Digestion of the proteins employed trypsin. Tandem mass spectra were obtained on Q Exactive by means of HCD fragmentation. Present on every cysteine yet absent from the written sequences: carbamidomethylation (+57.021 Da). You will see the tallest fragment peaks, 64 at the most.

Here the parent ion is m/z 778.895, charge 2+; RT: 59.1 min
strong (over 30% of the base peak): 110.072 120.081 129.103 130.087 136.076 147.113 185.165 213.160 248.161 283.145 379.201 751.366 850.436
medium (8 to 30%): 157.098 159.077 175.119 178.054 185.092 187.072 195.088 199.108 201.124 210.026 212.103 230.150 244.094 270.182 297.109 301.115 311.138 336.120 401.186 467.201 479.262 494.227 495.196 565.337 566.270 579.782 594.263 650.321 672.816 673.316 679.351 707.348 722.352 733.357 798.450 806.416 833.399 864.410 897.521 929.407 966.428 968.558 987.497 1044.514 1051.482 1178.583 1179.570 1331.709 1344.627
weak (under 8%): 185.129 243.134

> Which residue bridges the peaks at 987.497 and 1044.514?
The distance between the peaks is 57.017, which fits the residue mass of glycine (G), 57.021.

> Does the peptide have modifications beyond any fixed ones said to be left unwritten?
None to report.

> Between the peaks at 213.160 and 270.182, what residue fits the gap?
The separation is 57.022, consistent with glycine (G) at residue mass 57.021.

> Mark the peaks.
185.165 (a2), 129.103 (y1-H2O), 751.366 (y7), 147.113 (y1), 248.161 (y2), 110.072 (imm H), 130.087 (y1-NH3), 379.201 (y3), 213.160 (b2), 850.436 (y8), 707.348 (b7), 494.227 (y4), 650.321 (y6), 1344.627 (y13), 230.150 (y2-H2O), 157.098 (int. VG), 806.416 (b8), 673.316 (y13++ isotope), 201.124 (int. VT), 679.351 (a7), 187.072 (int. GE), 672.816 (y13++), 270.182 (b3), 195.088 (int. GH), 1178.583 (b12), 244.094 (int. EN), 1044.514 (y10), 987.497 (y9), 159.077 (int. TG), 733.357 (y7-H2O), 579.782 (y11++), 722.352 (y14++), 301.115 (int. GEN)

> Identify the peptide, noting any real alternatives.
LVGENGHVTGVDMTK (confidence 99%)

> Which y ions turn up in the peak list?
y1, y2, y3, y4, y6, y7, y8, y9, y10, y11, y13 and y14.

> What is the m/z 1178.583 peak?
The ion b12 gives the peak at m/z 1178.583; it corresponds to the first 12 residues (LVGENGHVTGVD), charge 1+.

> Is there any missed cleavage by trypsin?
It has none.